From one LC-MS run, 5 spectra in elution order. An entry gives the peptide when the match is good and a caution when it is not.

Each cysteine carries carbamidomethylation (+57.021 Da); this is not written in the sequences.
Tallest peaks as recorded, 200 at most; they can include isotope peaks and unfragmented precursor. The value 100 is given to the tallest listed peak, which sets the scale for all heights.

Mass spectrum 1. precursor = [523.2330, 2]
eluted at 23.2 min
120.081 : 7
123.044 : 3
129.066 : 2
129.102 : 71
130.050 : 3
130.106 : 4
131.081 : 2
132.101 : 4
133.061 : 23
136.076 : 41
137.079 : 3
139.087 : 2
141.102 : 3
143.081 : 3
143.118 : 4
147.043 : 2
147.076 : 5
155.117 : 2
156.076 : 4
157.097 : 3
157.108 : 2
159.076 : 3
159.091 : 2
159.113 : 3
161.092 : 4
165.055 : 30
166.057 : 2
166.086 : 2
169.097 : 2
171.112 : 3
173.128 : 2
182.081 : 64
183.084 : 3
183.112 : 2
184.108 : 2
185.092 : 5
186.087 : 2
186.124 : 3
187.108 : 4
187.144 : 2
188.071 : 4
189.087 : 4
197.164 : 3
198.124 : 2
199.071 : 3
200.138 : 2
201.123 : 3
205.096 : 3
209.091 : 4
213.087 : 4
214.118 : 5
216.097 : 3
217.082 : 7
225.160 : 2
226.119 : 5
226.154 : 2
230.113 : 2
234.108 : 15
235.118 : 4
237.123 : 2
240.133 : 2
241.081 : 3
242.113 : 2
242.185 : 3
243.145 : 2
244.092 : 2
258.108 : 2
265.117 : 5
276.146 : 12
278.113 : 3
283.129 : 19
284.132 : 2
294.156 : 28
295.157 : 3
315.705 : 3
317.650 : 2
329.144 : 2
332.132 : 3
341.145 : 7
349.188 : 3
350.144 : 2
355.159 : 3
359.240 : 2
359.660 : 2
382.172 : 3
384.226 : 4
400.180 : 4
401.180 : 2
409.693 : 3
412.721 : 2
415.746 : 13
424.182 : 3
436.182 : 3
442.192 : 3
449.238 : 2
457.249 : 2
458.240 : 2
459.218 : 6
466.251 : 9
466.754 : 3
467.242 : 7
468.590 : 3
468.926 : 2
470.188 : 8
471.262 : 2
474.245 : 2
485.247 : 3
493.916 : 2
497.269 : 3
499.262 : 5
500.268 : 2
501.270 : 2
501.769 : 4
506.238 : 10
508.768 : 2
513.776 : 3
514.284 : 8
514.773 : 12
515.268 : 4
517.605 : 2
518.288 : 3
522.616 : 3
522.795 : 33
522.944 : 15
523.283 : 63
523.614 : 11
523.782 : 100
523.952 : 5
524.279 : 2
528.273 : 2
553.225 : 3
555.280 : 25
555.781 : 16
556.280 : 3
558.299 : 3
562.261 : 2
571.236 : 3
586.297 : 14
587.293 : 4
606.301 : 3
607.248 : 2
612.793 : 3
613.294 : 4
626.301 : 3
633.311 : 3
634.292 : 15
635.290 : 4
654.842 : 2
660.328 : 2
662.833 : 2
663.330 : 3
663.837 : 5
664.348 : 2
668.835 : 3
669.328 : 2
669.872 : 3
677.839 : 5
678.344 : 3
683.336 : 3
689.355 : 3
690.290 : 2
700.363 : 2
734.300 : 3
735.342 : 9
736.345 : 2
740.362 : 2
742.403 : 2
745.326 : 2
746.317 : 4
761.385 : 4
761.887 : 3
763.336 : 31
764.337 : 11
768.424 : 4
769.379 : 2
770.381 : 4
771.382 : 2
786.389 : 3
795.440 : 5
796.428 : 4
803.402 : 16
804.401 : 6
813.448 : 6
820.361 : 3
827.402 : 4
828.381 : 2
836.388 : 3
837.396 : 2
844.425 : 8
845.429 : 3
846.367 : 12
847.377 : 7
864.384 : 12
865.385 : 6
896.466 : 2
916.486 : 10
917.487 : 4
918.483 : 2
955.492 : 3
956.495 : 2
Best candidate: GVHPDQETY
ID confidence: 90%
Calculated mass: 1044.4512 Da
Backbone bonds with an ion: 6 of 8
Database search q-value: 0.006
Source protein: Leucine-rich PPR motif-containing protein, mitochondrial (LRPPRC, P42704)
Location: 469-477
Taxon: Homo sapiens
Precursor neutral mass: 1044.451 Da
Fragment annotation: y1 = 182.081; y2 = 283.129; b2 = 157.097; b3 = 294.156; b5 = 506.238; b6 = 634.292; b6++ = 317.650; b7 = 763.336; b7++ = 382.172; b8 = 864.384; y2-H2O = 265.117; y6-H2O = 734.300; y7-H2O++ = 436.182; b2-H2O = 139.087; b3-H2O = 276.146; b7-H2O = 745.326; b7-NH3 = 746.317; b8-H2O = 846.367; b8-NH3++ = 424.182; a2 = 129.102; a6 = 606.301; a7 = 735.342; a8 = 836.388; int PD-CO = 185.092; int PD = 213.087; int DQ-CO = 216.097; int QE-CO = 230.113; int HP = 235.118; int DQ = 244.092; int QE = 258.108; int PDQ = 341.145; int HPD = 350.144; int PDQE = 470.188; int PDQET = 571.236; immonium Y = 136.076; a2 13C = 130.106; immonium Y 13C = 137.079; y1 13C = 183.084; y2 13C = 284.132; b3 13C = 295.157; b6 13C = 635.290; a7 13C = 736.345; b7 13C = 764.337; a8 13C = 837.396; b8-H2O 13C = 847.377; b8 13C = 865.385

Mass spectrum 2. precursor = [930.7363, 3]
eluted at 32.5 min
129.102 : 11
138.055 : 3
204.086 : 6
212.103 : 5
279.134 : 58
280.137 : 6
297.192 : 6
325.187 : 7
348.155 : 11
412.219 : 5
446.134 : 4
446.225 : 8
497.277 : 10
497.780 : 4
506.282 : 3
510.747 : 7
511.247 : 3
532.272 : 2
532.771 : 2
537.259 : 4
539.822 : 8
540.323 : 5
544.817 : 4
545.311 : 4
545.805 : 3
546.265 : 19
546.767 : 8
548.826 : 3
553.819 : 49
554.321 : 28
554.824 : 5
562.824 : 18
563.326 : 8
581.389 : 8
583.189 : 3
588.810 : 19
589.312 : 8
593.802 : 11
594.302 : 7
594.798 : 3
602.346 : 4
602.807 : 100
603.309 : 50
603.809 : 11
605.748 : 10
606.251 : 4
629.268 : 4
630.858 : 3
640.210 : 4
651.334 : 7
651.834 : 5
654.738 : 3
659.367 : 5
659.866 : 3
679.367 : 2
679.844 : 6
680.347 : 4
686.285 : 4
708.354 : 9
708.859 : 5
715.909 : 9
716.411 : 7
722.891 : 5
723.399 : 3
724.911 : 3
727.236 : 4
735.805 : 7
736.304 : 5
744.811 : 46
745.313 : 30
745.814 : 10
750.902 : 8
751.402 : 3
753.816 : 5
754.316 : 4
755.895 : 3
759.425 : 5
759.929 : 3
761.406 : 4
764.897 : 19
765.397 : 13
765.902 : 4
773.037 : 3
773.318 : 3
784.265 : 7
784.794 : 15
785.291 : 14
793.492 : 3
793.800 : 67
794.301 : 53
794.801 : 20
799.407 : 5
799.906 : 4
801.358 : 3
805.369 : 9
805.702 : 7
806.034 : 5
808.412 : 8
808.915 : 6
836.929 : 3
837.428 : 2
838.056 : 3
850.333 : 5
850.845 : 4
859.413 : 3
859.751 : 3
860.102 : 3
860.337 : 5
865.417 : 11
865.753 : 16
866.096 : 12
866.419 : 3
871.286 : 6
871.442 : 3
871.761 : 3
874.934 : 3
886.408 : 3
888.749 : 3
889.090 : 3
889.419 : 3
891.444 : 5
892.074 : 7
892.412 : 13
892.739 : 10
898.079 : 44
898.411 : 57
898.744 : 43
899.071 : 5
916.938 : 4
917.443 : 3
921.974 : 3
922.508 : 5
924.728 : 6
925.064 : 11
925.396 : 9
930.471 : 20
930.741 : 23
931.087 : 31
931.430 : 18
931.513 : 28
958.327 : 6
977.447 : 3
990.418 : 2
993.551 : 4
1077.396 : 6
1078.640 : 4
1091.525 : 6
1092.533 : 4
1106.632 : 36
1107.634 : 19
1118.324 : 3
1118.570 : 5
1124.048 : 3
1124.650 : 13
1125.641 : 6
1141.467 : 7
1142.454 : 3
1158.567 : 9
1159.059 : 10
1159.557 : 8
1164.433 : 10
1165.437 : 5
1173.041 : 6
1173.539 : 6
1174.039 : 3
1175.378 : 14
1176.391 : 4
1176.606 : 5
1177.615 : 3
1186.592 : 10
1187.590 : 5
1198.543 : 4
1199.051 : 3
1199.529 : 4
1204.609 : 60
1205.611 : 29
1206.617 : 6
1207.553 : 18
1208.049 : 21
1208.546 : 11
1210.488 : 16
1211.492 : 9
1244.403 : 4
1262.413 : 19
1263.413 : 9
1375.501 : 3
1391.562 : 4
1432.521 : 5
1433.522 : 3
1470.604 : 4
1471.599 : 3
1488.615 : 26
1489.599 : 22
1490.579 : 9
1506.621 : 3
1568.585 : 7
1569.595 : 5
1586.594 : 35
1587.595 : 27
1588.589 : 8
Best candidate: unidentified
Precursor neutral mass: 2789.187 Da

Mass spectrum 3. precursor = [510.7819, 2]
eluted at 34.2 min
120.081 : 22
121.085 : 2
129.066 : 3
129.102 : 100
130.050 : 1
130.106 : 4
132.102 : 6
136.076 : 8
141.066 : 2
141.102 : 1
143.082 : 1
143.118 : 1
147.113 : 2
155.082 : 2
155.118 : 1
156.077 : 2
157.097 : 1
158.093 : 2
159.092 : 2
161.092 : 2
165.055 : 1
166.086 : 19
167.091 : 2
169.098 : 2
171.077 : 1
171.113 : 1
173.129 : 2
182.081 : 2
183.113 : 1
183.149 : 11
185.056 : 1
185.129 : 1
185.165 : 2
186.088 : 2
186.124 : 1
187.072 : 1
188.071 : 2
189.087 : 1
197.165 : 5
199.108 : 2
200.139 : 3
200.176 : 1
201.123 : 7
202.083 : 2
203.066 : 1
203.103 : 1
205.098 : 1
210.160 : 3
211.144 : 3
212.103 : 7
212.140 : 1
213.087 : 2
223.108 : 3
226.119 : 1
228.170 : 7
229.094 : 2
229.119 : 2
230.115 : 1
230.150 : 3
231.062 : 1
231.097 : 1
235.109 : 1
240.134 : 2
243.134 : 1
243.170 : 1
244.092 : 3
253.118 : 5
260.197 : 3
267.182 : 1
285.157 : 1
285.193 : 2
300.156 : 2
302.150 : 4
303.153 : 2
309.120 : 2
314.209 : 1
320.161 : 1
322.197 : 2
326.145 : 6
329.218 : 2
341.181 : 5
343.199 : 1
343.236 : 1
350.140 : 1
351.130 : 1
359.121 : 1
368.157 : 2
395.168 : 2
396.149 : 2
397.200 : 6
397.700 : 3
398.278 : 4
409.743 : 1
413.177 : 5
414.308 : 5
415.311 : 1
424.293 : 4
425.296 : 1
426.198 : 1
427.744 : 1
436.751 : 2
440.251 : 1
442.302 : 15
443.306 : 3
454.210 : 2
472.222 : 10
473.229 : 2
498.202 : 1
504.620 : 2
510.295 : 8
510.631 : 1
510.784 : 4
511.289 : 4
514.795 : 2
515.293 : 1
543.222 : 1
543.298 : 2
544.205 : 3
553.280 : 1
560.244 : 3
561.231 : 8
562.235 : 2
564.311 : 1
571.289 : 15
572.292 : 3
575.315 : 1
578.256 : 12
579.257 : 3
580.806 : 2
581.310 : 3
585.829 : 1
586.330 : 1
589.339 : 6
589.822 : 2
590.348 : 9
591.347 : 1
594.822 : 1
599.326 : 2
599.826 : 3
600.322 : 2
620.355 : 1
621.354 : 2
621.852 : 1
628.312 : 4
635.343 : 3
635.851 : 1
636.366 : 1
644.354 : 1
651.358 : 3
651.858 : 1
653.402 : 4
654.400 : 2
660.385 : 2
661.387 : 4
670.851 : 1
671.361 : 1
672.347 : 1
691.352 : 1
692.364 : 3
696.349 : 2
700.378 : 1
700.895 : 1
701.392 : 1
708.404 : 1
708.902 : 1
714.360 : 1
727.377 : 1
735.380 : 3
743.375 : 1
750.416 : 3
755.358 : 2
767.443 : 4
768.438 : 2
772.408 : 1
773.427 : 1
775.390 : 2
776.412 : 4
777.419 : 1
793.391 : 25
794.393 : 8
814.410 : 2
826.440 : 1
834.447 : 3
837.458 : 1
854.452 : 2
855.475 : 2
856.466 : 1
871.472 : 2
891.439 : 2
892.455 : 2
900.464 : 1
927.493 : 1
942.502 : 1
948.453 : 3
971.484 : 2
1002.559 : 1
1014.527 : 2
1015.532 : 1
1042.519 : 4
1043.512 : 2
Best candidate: KVPDKMVGF
ID confidence: 95%
Calculated mass: 1019.5474 Da
Backbone bonds with an ion: 5 of 8
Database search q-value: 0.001
Source protein: Far upstream element-binding protein 3 (FUBP3, Q96I24)
Location: 83-91
Taxon: Homo sapiens
Precursor neutral mass: 1019.549 Da
Fragment annotation: y1 = 166.086; y2 = 223.108; y5 = 581.310; y7 = 793.391; y7++ = 397.200; y8 = 892.455; b2 = 228.170; b4 = 440.251; b8 = 855.475; y2-H2O = 205.098; b2-H2O = 210.160; b2-NH3 = 211.144; b8-H2O = 837.458; a2 = 200.176; precursor++ = 510.784; immonium F = 120.081; immonium F 13C = 121.085; y1 13C = 167.091; y7++ 13C = 397.700; precursor++ 13C = 511.289; y7 13C = 794.393

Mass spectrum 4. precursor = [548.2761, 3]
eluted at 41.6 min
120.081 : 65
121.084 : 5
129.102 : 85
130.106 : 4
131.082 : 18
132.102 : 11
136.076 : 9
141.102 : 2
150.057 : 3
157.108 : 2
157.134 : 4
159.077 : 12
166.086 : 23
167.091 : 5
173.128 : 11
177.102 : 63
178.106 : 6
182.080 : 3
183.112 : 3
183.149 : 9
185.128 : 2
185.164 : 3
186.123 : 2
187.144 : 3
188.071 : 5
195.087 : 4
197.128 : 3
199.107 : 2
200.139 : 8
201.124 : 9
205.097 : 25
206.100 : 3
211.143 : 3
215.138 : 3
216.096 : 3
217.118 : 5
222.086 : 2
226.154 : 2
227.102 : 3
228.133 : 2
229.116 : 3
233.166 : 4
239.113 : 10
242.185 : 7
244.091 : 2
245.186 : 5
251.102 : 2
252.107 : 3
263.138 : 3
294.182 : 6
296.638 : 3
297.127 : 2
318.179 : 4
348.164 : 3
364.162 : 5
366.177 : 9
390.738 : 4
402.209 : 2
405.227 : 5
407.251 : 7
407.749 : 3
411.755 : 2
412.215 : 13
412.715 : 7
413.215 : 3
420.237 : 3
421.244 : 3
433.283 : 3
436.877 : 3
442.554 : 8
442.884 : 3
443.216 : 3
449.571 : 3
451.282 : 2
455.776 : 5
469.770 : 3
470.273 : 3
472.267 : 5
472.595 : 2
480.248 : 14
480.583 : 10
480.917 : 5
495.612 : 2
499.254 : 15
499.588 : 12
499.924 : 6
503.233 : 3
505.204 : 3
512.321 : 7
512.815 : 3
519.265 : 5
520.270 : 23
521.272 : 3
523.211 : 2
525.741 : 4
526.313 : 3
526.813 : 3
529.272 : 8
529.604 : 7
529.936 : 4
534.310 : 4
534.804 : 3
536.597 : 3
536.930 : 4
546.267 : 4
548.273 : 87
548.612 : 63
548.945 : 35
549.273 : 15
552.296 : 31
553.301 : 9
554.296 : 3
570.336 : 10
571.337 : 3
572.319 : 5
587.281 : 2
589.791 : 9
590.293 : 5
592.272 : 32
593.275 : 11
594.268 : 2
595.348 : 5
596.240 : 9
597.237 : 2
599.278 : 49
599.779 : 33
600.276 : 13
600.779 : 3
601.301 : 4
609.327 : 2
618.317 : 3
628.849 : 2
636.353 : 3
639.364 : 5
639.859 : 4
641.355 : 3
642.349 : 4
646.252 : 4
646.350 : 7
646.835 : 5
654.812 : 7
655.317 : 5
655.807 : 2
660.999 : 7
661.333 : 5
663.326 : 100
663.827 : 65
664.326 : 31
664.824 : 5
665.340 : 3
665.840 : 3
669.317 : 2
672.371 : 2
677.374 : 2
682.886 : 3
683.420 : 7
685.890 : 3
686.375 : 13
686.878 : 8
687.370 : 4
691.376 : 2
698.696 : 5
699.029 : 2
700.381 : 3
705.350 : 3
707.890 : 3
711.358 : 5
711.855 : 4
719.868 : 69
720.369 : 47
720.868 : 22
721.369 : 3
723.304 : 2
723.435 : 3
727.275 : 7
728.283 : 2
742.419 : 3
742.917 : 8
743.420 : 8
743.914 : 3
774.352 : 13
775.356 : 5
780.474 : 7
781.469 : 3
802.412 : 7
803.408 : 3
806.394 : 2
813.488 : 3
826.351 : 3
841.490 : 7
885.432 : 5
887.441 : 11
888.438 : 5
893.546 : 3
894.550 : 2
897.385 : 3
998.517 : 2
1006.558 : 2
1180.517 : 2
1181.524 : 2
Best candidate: GFIKCVDRDVRMF
ID confidence: 95%
Calculated mass: 1641.8120 Da
Backbone bonds with an ion: 9 of 12
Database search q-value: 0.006
Source protein: Cold shock domain-containing protein E1 (CSDE1, O75534)
Location: 361-373
Taxon: Homo sapiens
Precursor neutral mass: 1641.806 Da
Fragment annotation: y1 = 166.086; y2 = 297.127; y4 = 552.296; y6++ = 412.215; y8++ = 519.265; y9++ = 599.278; y10++ = 663.326; y10+++ = 442.554; y11++ = 719.868; y11+++ = 480.248; y12+++ = 529.272; b2 = 205.097; b3 = 318.179; b9++ = 546.267; y6-NH3 = 806.394; y9-NH3 = 1180.517; y10-NH3++ = 654.812; y11-NH3++ = 711.358; b11-NH3++ = 665.340; a2 = 177.102; precursor+++ = 548.273; int IK = 242.185; immonium F = 120.081; immonium F 13C = 121.084; y1 13C = 167.091; a2 13C = 178.106; b2 13C = 206.100; y6++ 13C = 412.715; y6++ 13C2 = 413.215; y10+++ 13C = 442.884; y10+++ 13C2 = 443.216; y11+++ 13C = 480.583; y11+++ 13C2 = 480.917; y12+++ 13C = 529.604; y12+++ 13C2 = 529.936; precursor+++ 13C = 548.612; precursor+++ 13C2 = 548.945; y4 13C = 553.301; y9++ 13C = 599.779; y9++ 13C2 = 600.276; y9++ 13C3 = 600.779; y10-NH3++ 13C = 655.317; y10++ 13C = 663.827; y10++ 13C2 = 664.326; y10++ 13C3 = 664.824; b11-NH3++ 13C = 665.840; y11-NH3++ 13C = 711.855; y11++ 13C = 720.369; y11++ 13C2 = 720.868; y11++ 13C3 = 721.369; y9-NH3 13C = 1181.524

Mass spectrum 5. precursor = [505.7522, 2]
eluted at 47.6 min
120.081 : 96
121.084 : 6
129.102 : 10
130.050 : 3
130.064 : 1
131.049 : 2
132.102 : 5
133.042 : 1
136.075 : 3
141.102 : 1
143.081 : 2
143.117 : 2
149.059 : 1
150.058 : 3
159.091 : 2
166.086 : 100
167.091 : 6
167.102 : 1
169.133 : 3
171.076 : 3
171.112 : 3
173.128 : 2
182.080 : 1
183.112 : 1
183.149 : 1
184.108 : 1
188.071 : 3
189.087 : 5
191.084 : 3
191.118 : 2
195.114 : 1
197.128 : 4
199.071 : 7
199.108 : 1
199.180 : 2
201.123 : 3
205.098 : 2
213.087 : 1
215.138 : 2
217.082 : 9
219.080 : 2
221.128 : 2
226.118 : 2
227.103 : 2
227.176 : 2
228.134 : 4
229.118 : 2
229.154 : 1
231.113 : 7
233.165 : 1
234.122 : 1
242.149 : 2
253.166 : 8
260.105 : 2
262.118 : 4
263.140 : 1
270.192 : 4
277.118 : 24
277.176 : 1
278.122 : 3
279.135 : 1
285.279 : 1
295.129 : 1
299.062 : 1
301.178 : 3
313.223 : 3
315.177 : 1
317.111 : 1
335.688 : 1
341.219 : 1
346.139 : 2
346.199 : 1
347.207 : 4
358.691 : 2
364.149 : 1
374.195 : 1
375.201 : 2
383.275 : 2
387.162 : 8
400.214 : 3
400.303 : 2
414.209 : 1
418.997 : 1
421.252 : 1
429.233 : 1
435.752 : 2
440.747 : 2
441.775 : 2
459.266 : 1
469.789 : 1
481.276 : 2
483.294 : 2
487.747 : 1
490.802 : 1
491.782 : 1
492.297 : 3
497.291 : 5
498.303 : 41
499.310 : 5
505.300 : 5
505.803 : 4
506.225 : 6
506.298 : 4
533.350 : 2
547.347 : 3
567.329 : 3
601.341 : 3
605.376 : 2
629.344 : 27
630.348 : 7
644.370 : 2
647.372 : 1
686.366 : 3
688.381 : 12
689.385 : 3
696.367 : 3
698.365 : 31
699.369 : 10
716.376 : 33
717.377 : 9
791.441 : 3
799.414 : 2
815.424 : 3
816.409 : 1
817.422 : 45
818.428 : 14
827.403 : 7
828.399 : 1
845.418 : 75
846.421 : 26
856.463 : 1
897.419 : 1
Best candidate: IRLDMSEF
ID confidence: 98%
Calculated mass: 1009.4903 Da
Backbone bonds with an ion: 7 of 7
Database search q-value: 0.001
Source protein: Mitochondrial disaggregase (CLPB, Q9H078)
Location: 407-414
Taxon: Homo sapiens
Precursor neutral mass: 1009.490 Da
Fragment annotation: y1 = 166.086; y2 = 295.129; y7 = 897.419; b2 = 270.192; b3 = 383.275; b4 = 498.303; b5 = 629.344; b5++ = 315.177; b6 = 716.376; b6++ = 358.691; b7 = 845.418; y2-H2O = 277.118; y3-H2O = 364.149; b2-NH3 = 253.166; b4-NH3 = 481.276; b6-H2O = 698.365; b7-H2O = 827.403; b7-H2O++ = 414.209; a6 = 688.381; a7 = 817.422; int SE-CO = 189.087; int MS-CO = 191.084; int SE-H2O = 199.071; int LD-CO = 201.123; int SE = 217.082; int MS = 219.080; int LD = 229.118; immonium F = 120.081; immonium F 13C = 121.084; y1 13C = 167.091; y2-H2O 13C = 278.122; b4 13C = 499.310; b5 13C = 630.348; a6 13C = 689.385; b6-H2O 13C = 699.369; b6 13C = 717.377; a7 13C = 818.428; b7-H2O 13C = 828.399; b7 13C = 846.421

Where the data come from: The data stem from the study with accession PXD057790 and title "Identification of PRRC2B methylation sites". Origin (species): Homo sapiens. The sample: strain: HEK 293T; extract: chymotrypsin digest. The digesting enzyme was chymotrypsin. Run on Q Exactive, fragmented with HCD.